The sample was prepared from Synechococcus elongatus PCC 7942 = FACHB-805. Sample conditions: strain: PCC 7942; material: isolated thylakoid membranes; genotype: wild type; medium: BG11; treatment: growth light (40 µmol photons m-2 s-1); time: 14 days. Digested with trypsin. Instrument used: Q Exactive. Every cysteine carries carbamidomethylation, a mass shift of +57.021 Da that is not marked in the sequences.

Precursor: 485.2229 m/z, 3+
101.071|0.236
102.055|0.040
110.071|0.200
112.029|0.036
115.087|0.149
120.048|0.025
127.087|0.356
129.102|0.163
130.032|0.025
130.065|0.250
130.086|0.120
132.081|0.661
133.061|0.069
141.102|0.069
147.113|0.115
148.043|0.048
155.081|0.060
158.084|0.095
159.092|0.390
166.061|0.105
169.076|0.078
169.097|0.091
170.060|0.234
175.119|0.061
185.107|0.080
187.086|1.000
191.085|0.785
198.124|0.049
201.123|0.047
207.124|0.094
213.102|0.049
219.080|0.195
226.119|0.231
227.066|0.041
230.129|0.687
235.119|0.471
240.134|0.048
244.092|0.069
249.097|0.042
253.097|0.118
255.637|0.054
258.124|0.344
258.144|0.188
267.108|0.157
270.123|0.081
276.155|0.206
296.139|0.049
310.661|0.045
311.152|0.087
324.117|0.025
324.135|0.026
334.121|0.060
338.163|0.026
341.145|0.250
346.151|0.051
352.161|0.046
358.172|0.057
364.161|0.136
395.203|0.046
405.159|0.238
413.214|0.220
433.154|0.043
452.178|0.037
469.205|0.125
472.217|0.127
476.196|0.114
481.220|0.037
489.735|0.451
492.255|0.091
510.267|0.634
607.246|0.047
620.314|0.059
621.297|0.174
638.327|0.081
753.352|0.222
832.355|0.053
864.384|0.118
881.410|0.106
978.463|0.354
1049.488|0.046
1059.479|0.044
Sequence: AWM[Oxidation]APQDQPHEK (prob. 0.99)
Mods: oxidation on M3; Calculated monoisotopic mass: 1452.6456 Da; Error: +0.9 ppm; Matched intensity: 67%; Cleavages seen: 10 of 11; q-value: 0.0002; Observed mass: 1452.647 Da; Order not shown by the fragments: A1-W2
Assigned peaks:
- 191.085: int M[Oxidation]A-CO
- 230.129: a2
- 510.267: y4
- 235.119: int PH
- 489.735: y8^2
- 159.092: imm. W
- 978.463: y8
- 258.124: b2
- 341.145: int PQD
- 405.159: b3
- 101.071: imm. Q
- 226.119: int PQ
- 753.352: y6
- 413.214: y3
- 276.155: y2
- 110.071: imm. H
- 219.080: int M[Oxidation]A
- 258.144: y2-H2O
- 621.297: y5-NH3
- 129.102: y1-H2O
- 267.108: int HE
- 364.161: int PHE
- 469.205: int PQDQ
- 130.086: y1-NH3
- 864.384: y7-NH3
- 147.113: y1
- 476.196: b4
- 881.410: y7
- 207.124: int PH-CO
- 169.097: int AP
- 492.255: y4-H2O
- 311.152: y5-NH3^2
- 638.327: y5
- 141.102: int AP-CO
- 244.092: int QD
- 334.121: int WM[Oxidation]
- 620.314: y5-H2O
- 255.637: y4^2
- 346.151: int PHE-H2O
- 198.124: int PQ-CO
- 395.203: y3-H2O
- 310.661: y5-H2O^2
- 249.097: int HE-H2O
- 102.055: imm. E
- 481.220: y8-NH3^2